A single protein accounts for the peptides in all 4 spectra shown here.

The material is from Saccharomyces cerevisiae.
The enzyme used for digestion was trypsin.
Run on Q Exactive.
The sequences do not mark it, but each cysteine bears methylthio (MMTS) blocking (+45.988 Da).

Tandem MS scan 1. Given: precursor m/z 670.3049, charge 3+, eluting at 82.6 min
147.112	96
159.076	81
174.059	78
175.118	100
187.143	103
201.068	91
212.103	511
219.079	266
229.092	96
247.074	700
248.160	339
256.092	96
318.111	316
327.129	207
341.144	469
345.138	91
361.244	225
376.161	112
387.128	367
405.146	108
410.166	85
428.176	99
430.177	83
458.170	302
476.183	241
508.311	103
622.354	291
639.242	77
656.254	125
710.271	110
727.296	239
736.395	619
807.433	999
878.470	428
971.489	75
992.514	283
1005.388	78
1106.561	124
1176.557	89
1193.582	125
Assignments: {"y(7)+": 807.433, "b(2)+": 247.074, "y(6)+": 736.395, "internal-PN": 212.103, "internal-PNE": 341.144, "y(8)+": 878.470, "b(4)-H2O+": 387.128, "y(2)+": 248.160, "b(3)+": 318.111, "b(5)-H2O+": 458.170, "y(5)+": 622.354, "y(9)+": 992.514, "a(2)+": 219.079, "b(5)+": 476.183, "y(3)+": 361.244, "y(11)+": 1193.582, "y(10)+": 1106.561, "internal-NNF": 376.161, "b(4)+": 405.146, "y(4)+": 508.311, "internal-PNES": 428.176, "y(1)+": 147.112, "internal-NN": 229.092, "internal-DASA": 345.138, "y(11)-NH3+": 1176.557, "internal-AS": 159.076}
Plausible peptides:
1. MDASAPNESNNAANNFLTK	high

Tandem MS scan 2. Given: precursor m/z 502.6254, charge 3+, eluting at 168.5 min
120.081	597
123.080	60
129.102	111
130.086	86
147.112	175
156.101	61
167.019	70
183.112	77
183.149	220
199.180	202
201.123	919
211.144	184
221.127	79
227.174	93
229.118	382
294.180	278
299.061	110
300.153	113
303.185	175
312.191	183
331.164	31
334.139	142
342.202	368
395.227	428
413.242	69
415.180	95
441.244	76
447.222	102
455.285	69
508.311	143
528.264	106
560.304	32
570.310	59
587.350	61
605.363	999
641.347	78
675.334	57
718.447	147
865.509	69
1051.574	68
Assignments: {"y(5)+": 605.363, "a(2)+": 201.123, "F immonium": 120.081, "y(3)+": 395.227, "b(2)+": 229.118, "b(3)+": 342.202, "y(2)+": 294.180, "internal-LP-CO": 183.149, "internal-II-CO": 199.180, "internal-LP": 211.144, "internal-PIT": 312.191, "y(1)+": 147.112, "y(5)++": 303.185, "y(6)+": 718.447, "y(4)+": 508.311, "internal-DAF": 334.139, "internal-LDA": 300.153, "y(1)-H2O+": 129.102, "internal-LDAF": 447.222, "internal-II": 227.174, "y(1)-NH3+": 130.086, "b(6)+": 641.347, "b(4)+": 455.285, "y(7)+": 865.509, "y(9)+": 1051.574, "y(5)-H2O+": 587.350, "b(5)+": 570.310}
Plausible peptides:
1. DIILDAFLPITFK	high

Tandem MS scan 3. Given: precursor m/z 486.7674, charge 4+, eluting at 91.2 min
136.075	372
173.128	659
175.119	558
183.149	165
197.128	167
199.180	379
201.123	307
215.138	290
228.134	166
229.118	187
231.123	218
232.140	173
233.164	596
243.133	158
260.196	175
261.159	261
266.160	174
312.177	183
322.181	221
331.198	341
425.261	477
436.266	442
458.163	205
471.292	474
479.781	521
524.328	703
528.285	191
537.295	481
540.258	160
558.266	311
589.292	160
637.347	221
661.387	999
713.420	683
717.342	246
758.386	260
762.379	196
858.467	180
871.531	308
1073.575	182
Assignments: {"y(5)+": 661.387, "y(4)+": 524.328, "internal-IS-CO": 173.128, "y(1)+": 175.119, "y(8)++": 479.781, "y(9)++": 537.295, "y(3)+": 425.261, "y(7)++": 436.266, "Y immonium": 136.075, "y(5)++": 331.198, "b(4)+": 558.266, "y(7)+": 871.531, "internal-IS": 201.123, "internal-EI-CO": 215.138, "b(6)+": 758.386, "y(11)++": 637.347, "y(9)-H2O++": 528.285, "internal-ID": 229.118, "y(2)+": 312.177, "y(9)+": 1073.575, "b(2)+": 266.160, "b(4)-H2O+": 540.258, "internal-EI": 243.133}
Plausible peptides:
1. KHYEISIDSPIHVLHR	high

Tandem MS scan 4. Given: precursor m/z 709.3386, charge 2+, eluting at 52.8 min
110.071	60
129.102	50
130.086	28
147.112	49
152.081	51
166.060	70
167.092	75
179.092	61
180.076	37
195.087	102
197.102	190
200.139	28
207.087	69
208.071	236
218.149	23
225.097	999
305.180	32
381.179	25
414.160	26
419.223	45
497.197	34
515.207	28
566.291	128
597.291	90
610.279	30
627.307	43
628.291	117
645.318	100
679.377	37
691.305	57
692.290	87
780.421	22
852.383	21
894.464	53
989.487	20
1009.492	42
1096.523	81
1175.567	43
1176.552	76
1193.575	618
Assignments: {"b(2)+": 225.097, "y(11)+": 1193.575, "a(2)+": 197.102, "y(5)+": 566.291, "internal-PSDNTI": 628.291, "y(11)++": 597.291, "y(10)+": 1096.523, "y(11)-NH3+": 1176.552, "b(2)-H2O+": 207.087, "H immonium": 110.071, "y(8)+": 894.464, "y(1)-H2O+": 129.102, "y(1)+": 147.112, "y(4)+": 419.223, "y(11)-H2O+": 1175.567, "y(9)+": 1009.492, "y(6)+": 679.377, "y(3)+": 305.180, "internal-PSDNT": 515.207, "y(2)-H2O+": 200.139, "y(1)-NH3+": 130.086, "internal-PSDN": 414.160, "y(2)+": 218.149, "y(7)+": 780.421, "b(8)+": 852.383}
Plausible peptides:
1. SHPSDNTIFNSAK	high

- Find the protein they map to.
  Arrestin-related trafficking adapter 3 (ALY2, P47029).

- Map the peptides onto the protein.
  MDASAPNESNNAANNFLTK (126-144), DIILDAFLPITFK (374-386), KHYEISIDSPIHVLHR (512-527), SHPSDNTIFNSAK (617-629).

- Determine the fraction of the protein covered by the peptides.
  The sequence coverage is 61 of 1046 residues, equal to 6%.